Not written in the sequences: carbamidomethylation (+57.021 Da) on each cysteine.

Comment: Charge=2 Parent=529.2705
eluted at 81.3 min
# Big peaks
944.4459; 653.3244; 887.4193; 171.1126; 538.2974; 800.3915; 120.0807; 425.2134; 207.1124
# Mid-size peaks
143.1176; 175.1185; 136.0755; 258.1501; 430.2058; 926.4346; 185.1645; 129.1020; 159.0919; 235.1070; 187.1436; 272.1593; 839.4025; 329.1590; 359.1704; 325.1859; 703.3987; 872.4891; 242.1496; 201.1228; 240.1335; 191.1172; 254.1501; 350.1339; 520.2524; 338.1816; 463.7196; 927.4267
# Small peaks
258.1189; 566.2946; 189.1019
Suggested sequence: LGSFDLSYR, confident
PTMs: none
Formula: C48H72N12O15
Calculated mass: 1056.5240 Da
Error: +2.3 ppm
Matched intensity: 78%
Cleavages seen: 8 of 8
Stretches of unproven order: none
Peak assignments: 944.45 [y8]; 653.32 [y5]; 887.42 [y7]; 171.11 [b2]; 538.30 [y4]; 800.39 [y6]; 120.08 [imm. F]; 425.21 [y3]; 207.11 [int(SF-CO)]; 143.12 [a2]; 175.12 [y1]; 136.08 [imm. Y]; 926.43 [y8-H2O]; 235.11 [int(SF)]; 201.12 [int(LS)]; 240.13 [b3-H2O]; 350.13 [int(SFD)]; 338.18 [y2]; 463.72 [y8-H2O²⁺]; 927.43 [y8-NH3]

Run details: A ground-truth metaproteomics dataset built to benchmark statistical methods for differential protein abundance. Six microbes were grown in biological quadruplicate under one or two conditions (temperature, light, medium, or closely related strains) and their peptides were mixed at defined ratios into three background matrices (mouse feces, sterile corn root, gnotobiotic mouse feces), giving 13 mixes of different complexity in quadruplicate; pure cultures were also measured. The proteins had been digested by trypsin. Instrument = Orbitrap Exploris 480; fragmentation = HCD.